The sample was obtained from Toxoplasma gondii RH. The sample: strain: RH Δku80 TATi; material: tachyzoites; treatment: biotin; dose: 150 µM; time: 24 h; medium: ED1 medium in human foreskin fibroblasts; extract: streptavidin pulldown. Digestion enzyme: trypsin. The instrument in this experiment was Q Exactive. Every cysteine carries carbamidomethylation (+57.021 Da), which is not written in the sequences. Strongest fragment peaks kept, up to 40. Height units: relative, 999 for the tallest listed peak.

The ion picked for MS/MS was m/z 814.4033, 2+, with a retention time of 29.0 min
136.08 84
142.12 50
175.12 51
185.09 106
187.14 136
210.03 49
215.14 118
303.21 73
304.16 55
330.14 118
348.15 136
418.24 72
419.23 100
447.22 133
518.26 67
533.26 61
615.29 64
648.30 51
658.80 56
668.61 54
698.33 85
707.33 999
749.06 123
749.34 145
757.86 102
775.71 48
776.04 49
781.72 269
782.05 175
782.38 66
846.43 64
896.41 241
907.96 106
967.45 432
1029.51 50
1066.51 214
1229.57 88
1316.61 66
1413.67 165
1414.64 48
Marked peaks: [(303.21, "y_2"), (418.24, "y_3"), (533.26, "y_4"), (648.30, "y_5"), (749.34, "y_6"), (896.41, "y_7"), (967.45, "y_8"), (1066.51, "y_9"), (1229.57, "y_10"), (615.29, "y_10++"), (1316.61, "y_11"), (658.80, "y_11++"), (1413.67, "y_12"), (707.33, "y_12++"), (757.86, "y_13++"), (215.14, "b_2"), (698.33, "y_12-H2O++"), (187.14, "a_2"), (185.09, "internal PS"), (330.14, "internal PSY-H2O"), (348.15, "internal PSY"), (419.23, "internal VAFT"), (447.22, "internal PSYV"), (518.26, "internal PSYVA"), (136.08, "imm. Y")]
Top candidate: ITPSYVAFTDDDRK
Certainty: very strong
Modifications: none | Chemical formula: C72H110N18O25 | Intensity explained: 76% | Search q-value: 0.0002 | Measured neutral mass: 1626.792 Da